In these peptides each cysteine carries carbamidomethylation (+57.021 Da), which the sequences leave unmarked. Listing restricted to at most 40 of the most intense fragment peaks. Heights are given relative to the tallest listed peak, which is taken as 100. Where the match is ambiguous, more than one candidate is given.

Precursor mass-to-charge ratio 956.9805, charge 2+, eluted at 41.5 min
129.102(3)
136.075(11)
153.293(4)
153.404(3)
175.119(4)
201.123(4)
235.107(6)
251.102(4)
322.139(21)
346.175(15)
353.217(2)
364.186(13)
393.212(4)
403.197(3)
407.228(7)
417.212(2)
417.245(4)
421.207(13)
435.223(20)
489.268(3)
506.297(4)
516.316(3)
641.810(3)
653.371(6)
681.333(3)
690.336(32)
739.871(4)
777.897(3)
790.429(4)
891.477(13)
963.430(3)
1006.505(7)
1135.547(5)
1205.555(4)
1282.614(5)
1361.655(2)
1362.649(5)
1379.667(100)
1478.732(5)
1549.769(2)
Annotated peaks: y1 175.119, y3 417.245, y4 516.316, y5 653.371, y6 790.429, y7 891.477, y8 1006.505, y9 1135.547, y10 1282.614, y10++ 641.810, y11 1379.667, y11++ 690.336, y12 1478.732, y12++ 739.871, y13 1549.769, b2 201.123, b3 364.186, b4 435.223, y11-H2O 1361.655, y11-NH3 1362.649, y11-H2O++ 681.333, b3-H2O 346.175, b4-H2O 417.212, a4 407.228, int YA 235.107, int SY 251.102, int SYA 322.139, int SYAV 421.207, Y immonium 136.075
Likeliest peptide: ISYAVPFEDTHHVLER - very high
Molecular formula: C87H129N23O26
Precursor error: -0.8 ppm
Matched intensity: 90%
Bonds covered: 13 of 15
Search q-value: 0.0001
Source protein: Cardiomyopathy-associated protein 5 (CMYA5, Q8N3K9)
Residues: 3336-3351
Organism: Homo sapiens

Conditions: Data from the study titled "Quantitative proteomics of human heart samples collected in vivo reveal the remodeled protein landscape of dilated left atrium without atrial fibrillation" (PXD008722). Sampled organism(s): Homo sapiens. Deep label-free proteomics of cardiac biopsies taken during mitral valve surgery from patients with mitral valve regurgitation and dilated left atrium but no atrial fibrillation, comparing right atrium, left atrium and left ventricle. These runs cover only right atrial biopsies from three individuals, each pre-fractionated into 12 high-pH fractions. Experimental condition: material: right atrium biopsy; clinical group: mitral valve regurgitation; fraction: 3. Cleavage enzyme: trypsin. Fragmentation by HCD; spectra measured on Q Exactive.